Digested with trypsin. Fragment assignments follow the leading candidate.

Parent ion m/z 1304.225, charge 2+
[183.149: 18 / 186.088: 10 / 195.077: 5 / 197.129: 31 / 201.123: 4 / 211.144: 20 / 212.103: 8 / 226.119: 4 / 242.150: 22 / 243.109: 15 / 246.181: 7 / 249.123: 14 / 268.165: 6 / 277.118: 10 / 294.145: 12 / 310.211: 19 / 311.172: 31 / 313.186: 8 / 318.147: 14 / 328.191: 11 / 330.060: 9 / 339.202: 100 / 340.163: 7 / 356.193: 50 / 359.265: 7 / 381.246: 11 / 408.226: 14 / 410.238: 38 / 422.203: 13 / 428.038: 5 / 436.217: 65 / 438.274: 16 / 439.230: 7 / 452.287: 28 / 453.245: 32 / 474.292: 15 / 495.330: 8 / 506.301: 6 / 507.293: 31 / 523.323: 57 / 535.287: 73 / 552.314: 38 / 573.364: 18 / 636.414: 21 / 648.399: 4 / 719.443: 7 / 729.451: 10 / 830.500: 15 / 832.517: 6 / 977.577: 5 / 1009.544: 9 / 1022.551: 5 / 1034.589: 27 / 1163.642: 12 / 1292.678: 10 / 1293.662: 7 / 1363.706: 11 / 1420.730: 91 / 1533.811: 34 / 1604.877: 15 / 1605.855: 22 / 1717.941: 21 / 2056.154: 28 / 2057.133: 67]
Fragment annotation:
y2	246.18
y3	359.27
y4	474.29
y5	573.36
y7	729.45
y8	830.50
y9	977.58
y10	1034.59
y11	1163.64
y12	1292.68
y13	1363.71
y14	1420.73
y15	1533.81
y16	1604.88
y17	1717.94
y20	2056.15
b3	242.15
b4	356.19
b5	453.25
b6	552.31
b5-NH3	436.22
b6-NH3	535.29
int PL-CO	183.15
int AN	186.09
int PV	197.13
int PL	211.14
int NP	212.10
int GAN	243.11
int FT	249.12
int VPL	310.21
int NPV	311.17
int QLA	313.19
int PLQ	339.20
int GANP	340.16
int NPVP	408.23
int VPLQ	438.27
int PLQL	452.29
int PLQLA	523.32
Top candidate: LGANPVPLQLAIGAEEGFTGVVDLVK (99%)
PTMs: none | Chemical formula: C119H195N29O36 | Bond coverage: 19 of 25 | Measured neutral mass: 2606.435 Da